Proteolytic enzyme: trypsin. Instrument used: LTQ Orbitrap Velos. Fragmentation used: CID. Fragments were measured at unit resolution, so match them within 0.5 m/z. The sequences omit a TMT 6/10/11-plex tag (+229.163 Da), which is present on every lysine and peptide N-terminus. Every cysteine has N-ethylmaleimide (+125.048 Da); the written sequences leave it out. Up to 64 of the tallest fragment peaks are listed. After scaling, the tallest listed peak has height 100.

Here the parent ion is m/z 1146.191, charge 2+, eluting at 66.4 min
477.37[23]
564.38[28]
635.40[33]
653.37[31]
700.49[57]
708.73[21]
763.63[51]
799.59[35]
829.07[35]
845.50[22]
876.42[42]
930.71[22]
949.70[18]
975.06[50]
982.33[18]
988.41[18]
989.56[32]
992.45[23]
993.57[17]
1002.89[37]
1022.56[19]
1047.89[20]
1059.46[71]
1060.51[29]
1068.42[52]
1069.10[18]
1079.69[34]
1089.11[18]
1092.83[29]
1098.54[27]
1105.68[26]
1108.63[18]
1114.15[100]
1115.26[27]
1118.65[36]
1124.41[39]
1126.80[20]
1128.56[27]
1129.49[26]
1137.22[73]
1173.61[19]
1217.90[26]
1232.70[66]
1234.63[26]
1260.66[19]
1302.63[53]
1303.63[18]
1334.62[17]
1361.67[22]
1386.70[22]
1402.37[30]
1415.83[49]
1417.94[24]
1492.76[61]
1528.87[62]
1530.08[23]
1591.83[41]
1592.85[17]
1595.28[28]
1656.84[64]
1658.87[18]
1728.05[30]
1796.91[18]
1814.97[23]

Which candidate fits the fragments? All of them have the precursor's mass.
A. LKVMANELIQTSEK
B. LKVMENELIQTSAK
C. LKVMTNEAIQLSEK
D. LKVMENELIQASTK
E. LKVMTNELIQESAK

It's D: LKVMENELIQASTK. Tally of matched b and y ions: 9 for A, 21 for B, 8 for C, 25 for D and 8 for E.

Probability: 99%
Identified fragments: 477.37 is y2, 564.38 is y3, 635.40 is y4, 700.49 is b2, 799.59 is b3, 829.07 is b10^2+, 876.42 is y6, 930.71 is b4, 975.06 is y13^2+, 989.56 is y7, 1118.65 is y8, 1137.22 is precursor-H2O^2+, 1173.61 is b6, 1232.70 is y9, 1302.63 is b7, 1303.63 is b7 M+1, 1361.67 is y10, 1415.83 is b8, 1492.76 is y11, 1528.87 is b9, 1591.83 is y12, 1592.85 is y12 M+1, 1656.84 is b10, 1728.05 is b11, 1814.97 is b12